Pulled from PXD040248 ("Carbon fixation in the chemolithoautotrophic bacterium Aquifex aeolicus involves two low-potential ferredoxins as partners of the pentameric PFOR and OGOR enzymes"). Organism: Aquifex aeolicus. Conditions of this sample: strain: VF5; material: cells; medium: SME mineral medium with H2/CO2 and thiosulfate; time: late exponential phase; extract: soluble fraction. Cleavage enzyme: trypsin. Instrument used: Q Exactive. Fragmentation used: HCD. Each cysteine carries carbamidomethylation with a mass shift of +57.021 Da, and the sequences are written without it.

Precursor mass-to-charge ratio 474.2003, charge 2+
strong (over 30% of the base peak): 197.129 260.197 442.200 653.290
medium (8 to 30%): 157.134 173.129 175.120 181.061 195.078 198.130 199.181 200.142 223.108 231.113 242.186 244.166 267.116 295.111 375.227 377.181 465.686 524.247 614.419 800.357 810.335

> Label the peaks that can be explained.
y1 = 175.120; b2-CH4SO = 231.113; a2 = 267.116; b2 = 295.111; y3 = 377.181; p-CH4SO++ = 442.200; p-NH3++ = 465.686; y4 = 524.247; y5 = 653.290; y6 = 800.357

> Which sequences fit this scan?
M[Oxidation]FEFSDR
Probability correct: 99%

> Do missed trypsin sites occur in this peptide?
Missed cleavages: none.

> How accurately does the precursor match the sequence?
That is an error of +0.6 ppm, since the calculated m/z is 474.2000.

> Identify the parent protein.
LL-diaminopimelate aminotransferase (dapL, O66630), residues 1 to 7.

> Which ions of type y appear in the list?
y1, y3, y4, y5 and y6.